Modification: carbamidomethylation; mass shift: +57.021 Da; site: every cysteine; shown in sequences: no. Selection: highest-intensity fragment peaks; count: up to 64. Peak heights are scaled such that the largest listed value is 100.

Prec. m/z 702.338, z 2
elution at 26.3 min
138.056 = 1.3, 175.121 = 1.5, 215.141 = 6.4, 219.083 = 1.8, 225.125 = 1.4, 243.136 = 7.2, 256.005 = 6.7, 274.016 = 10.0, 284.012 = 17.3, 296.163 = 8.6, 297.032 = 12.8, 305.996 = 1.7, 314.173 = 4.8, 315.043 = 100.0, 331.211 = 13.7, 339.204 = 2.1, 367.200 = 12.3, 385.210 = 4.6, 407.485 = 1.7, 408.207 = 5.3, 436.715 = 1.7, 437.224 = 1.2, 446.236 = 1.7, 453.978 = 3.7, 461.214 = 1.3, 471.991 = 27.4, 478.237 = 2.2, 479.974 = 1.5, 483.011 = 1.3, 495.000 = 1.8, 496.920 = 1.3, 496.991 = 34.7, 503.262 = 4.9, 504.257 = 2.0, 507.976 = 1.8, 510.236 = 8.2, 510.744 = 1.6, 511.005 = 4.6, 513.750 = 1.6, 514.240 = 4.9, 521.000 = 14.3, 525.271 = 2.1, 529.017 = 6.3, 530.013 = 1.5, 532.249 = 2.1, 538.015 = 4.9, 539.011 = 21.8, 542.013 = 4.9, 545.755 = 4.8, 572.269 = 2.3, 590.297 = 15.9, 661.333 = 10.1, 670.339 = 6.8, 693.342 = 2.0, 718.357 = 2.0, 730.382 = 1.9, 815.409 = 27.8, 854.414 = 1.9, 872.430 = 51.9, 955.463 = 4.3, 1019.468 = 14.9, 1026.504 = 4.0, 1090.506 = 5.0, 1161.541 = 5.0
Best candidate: ELAAM[Oxidation]GPGASGDGVR - secure
Explained intensity: 46% | From protein: Sodium/glucose cotransporter 4 (SLC5A9, Q2M3M2) | Residues: 4-18 | Taxon: Homo sapiens | Measured neutral mass: 1402.661 Da | Residues the ladder does not order: E1-L2, G13-V14
Matched peaks: y1 (175.121); a2 (215.141); int(AM[Oxidation]) (219.083); b2-H2O (225.125); b2 (243.136); b3-H2O (296.163); b3 (314.173); y3 (331.211); b4-H2O (367.200); b4 (385.210); y9²⁺ (408.207); y10²⁺ (436.715); y4 (446.236); y11-CH4SO²⁺ (478.237); y5 (503.262); y11²⁺ (510.236); b5-H2O (514.240); b6-CH4SO (525.271); b5 (532.249); y12²⁺ (545.755); y13-H2O²⁺ (572.269); y6 (590.297); y7 (661.333); precursor-CH4SO²⁺ (670.339); precursor-H2O²⁺ (693.342); y8 (718.357); y9 (815.409); y10-H2O (854.414); y10 (872.430); y11-CH4SO (955.463); y11 (1019.468); y12-CH4SO (1026.504); y12 (1090.506); y13 (1161.541)

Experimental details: Source organism: Homo sapiens. Protease for the digest: trypsin. MS2 fragmentation method: HCD.